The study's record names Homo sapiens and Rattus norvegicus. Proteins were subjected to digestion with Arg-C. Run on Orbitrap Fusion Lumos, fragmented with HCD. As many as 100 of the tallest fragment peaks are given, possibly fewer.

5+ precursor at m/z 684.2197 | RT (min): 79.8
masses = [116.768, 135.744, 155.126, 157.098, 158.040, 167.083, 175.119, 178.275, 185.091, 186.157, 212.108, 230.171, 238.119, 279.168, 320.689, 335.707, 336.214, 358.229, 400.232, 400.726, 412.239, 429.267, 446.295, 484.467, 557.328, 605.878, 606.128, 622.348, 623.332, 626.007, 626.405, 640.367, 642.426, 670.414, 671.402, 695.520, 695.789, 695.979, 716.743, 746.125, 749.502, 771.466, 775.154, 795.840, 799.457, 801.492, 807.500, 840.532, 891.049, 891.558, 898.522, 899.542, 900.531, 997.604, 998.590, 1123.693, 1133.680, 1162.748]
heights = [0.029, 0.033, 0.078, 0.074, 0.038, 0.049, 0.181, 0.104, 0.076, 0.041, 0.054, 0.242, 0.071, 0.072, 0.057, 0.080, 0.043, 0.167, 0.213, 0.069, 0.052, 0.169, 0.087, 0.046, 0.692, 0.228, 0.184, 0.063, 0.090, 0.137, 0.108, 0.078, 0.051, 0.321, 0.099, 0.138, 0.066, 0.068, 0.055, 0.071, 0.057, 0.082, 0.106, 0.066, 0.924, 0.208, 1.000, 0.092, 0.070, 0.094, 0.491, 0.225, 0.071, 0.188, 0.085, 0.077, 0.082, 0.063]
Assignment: (tmt)-QAQIEVVPSASALIIK(tmt)ALK(tmt)EPPRDR
How sure: 90%
Also possible: none
PTMs: a TMT 6/10/11-plex tag on the N-terminus, a TMT 6/10/11-plex tag on K16 and a TMT 6/10/11-plex tag on K19
Chemical formula: C145[13C]12H269N38[15N]3O42
Monoisotopic mass: 3416.0487 Da
Bond coverage: 11 of 24
Measured neutral mass: 3416.062 Da
Stretches of unproven order: A10-I14, I15-D24
Assignments: [(157.10, "PS-CO internal"), (167.08, "PS-H2O internal"), (175.12, "y1"), (185.09, "PS internal"), (230.17, "cleaved tag"), (358.23, "b1"), (412.24, "b2-NH3"), (429.27, "b2"), (557.33, "b3"), (622.35, "y5-H2O"), (623.33, "y5-NH3"), (670.41, "b4"), (746.13, "y16³⁺"), (775.15, "y17³⁺"), (799.46, "b5"), (807.50, "y18³⁺"), (840.53, "y19³⁺"), (891.05, "y11²⁺"), (891.56, "y11²⁺+i"), (898.52, "b6"), (997.60, "b7")]